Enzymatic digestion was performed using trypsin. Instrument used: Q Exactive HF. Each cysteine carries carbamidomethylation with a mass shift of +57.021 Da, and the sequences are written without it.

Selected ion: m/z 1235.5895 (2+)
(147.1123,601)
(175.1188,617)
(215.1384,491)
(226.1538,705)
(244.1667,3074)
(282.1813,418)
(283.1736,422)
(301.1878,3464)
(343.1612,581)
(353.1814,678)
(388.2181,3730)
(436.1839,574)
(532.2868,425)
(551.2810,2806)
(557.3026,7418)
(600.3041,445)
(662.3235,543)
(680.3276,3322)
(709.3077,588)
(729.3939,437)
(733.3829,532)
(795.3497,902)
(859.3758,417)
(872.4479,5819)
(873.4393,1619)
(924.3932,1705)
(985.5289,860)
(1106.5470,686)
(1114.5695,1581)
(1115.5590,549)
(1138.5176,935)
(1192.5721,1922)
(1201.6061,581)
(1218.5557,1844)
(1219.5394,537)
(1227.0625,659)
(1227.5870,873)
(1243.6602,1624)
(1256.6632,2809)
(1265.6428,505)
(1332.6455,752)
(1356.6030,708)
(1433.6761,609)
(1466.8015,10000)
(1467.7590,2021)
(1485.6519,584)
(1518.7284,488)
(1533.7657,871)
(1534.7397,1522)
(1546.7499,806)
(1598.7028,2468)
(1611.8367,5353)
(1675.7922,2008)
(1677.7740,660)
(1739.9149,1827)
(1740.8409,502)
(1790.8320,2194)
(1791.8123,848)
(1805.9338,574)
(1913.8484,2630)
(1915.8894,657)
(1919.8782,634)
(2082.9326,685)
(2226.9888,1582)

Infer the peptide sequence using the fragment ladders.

In neutral form, the 2+ precursor at m/z 1235.5895 has a mass of 2469.164 Da.

Beginning at water plus a proton (19.018), read the y ions from the C-terminus:
y1 147.1123: +128.0945 = K
y2 244.1667: +97.0544 = P
y3 301.1878: +57.0211 = G
y4 388.2181: +87.0303 = S
y5 551.2810: +163.0629 = Y
y6 680.3276: +129.0466 = E
y7 795.3497: +115.0221 = D
y8 924.3932: +129.0435 = E
y10 1138.5176: +214.1244 = tentatively L/I + T, order unknown
y12 1356.6030: +218.0854 = tentatively A + M(+15.99), or M + S, order unknown
y13 1485.6519: +129.0489 = E
End of the y ladder to MH+: 984.52 = a gap (residues unknown)

b ions in order from the N-terminus, measured from a proton (1.007):
b(n) 557.3026: +556.2953 = a gap (residues unknown)
b(n) 872.4479: +315.1453 = a gap (residues unknown)
b(n) 985.5289: +113.0810 = L/I
b(n) 1114.5695: +129.0406 = E
b(n) 1201.6061: +87.0366 = S
b(n) 1332.6455: +131.0394 = M
b(n) 1433.6761: +101.0306 = T
b(n) 1546.7499: +113.0738 = L/I
b(n) 1675.7922: +129.0423 = E
b(n) 1790.8320: +115.0398 = D
b(n) 1919.8782: +129.0462 = E
b(n) 2082.9326: +163.0544 = Y
b(n) 2226.9888: +144.0562 = tentatively G + S, order unknown
From the final b ion to the whole peptide (MH+ minus water): 225.17 = a gap (residues unknown)

These steps get as far as (556.2953 Da)(315.1453 Da)LESMTLEDEYSGPK, leaving the gaps open. Any L could be I.

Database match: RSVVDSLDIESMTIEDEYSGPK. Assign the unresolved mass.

556.2953: RSVVD, 556.297 by calculation
315.1453: SLD, 315.143 by calculation
Its calculated mass is 2469.158 Da, and the precursor gives 2469.164.

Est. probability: 99%
Explained peaks:
* 147.1123 = y1
* 215.1384 = internal TI
* 226.1538 = y2-H2O
* 244.1667 = y2
* 283.1736 = y3-H2O
* 301.1878 = y3
* 388.2181 = y4
* 551.2810 = y5
* 557.3026 = b5
* 662.3235 = y6-H2O
* 680.3276 = y6
* 795.3497 = y7
* 872.4479 = b8
* 924.3932 = y8
* 985.5289 = b9
* 1114.5695 = b10
* 1138.5176 = y10
* 1201.6061 = b11
* 1227.0625 = p-NH3++
* 1332.6455 = b12
* 1356.6030 = y12
* 1433.6761 = b13
* 1485.6519 = y13
* 1546.7499 = b14
* 1598.7028 = y14
* 1675.7922 = b15
* 1790.8320 = b16
* 1913.8484 = y17
* 1919.8782 = b17
* 2082.9326 = b18
* 2226.9888 = b20